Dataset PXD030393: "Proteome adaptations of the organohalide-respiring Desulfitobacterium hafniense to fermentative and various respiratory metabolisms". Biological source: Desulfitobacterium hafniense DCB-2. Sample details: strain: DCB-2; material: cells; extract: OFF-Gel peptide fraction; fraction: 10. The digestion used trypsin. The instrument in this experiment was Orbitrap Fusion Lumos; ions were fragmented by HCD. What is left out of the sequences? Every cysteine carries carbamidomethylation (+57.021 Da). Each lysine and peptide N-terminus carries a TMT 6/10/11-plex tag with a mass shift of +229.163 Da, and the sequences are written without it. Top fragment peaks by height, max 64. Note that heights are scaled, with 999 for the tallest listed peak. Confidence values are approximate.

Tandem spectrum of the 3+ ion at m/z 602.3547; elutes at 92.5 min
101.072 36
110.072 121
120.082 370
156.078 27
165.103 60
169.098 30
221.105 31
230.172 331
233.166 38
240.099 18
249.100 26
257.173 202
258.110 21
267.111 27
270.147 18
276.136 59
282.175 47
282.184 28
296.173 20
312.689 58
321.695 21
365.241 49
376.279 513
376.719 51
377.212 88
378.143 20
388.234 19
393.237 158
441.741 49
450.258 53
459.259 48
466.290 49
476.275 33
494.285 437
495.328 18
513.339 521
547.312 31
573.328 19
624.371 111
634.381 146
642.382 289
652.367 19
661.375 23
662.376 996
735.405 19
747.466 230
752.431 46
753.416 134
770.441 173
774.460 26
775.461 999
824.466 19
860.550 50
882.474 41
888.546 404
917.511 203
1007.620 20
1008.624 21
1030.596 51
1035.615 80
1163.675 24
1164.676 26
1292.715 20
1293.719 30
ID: YTPALLFQEHK - very strong
Modifications: only the fixed ones | Monoisotopic mass: 1804.0289 Da | Share of listed intensity explained: 94% | Bond coverage: 9 of 10 | Taxon: Desulfitobacterium hafniense | Neutral mass: 1804.042 Da
Assignments: 101.072 immonium Q, 110.072 immonium H, 120.082 immonium F, 169.098 int(PA), 230.172 tag ion, 240.099 int(QE-H2O), 249.100 int(EH-H2O), 257.173 y2 2+, 258.110 int(QE), 267.111 int(EH), 270.147 int(TPA), 276.136 int(FQ), 282.184 int(PAL), 312.689 y3-H2O 2+, 321.695 y3 2+, 365.241 a1, 376.279 y1, 376.719 y4-H2O 2+, 377.212 y4-NH3 2+, 393.237 b1, 450.258 y5-H2O 2+, 459.259 y5 2+, 466.290 a2, 476.275 b2-H2O, 494.285 b2, 495.328 y2-H2O, 513.339 y2, 573.328 b3-H2O, 624.371 y3-H2O, 634.381 a4, 642.382 y3, 662.376 b4, 747.466 a5, 752.431 y4-H2O, 753.416 y4-NH3, 770.441 y4, 775.461 b5, 860.550 a6, 888.546 b6, 917.511 y5, 1007.620 a7, 1008.624 a7 isotope, 1030.596 y6, 1035.615 b7, 1163.675 b8, 1164.676 b8 isotope, 1292.715 b9, 1293.719 b9 isotope